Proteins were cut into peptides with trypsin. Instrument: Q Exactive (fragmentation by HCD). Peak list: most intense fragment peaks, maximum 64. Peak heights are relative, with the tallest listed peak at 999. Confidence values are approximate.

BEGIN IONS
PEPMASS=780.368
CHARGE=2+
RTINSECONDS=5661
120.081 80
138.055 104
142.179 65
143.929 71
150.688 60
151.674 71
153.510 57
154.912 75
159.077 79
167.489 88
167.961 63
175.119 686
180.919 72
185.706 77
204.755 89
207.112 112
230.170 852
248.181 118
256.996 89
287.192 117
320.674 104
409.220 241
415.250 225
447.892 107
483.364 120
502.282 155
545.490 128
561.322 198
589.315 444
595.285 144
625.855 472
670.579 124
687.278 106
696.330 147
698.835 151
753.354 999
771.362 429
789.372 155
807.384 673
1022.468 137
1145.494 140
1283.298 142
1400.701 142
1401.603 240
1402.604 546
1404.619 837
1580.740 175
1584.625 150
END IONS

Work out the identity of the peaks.
120.081 [immonium F]; 159.077 [internal GT]; 175.119 [y1+]; 230.170 [whole tag]; 287.192 [b1+]; 409.220 [y3+]; 415.250 [b2+]; 502.282 [b3+]; 561.322 [a4+]; 589.315 [b4+]; 595.285 [y5+]; 696.330 [y6+]; 753.354 [y7+]; 771.362 [prec-H2O++]; 789.372 [b5-H2O+]; 807.384 [b5+]; 1022.468 [b8+]; 1145.494 [y10+]

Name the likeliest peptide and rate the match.
[TMT6plex]-GQSSW[Dioxidation]GTGESFR
Confidence: fairly confident, 90%
Could also be: none close

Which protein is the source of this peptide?
Lamin-B2 (LMNB2, Q03252), residues 550 to 561.

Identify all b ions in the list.
b1, b2, b3, b4, b5 and b8.

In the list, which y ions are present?
y1, y3, y5, y6, y7 and y10.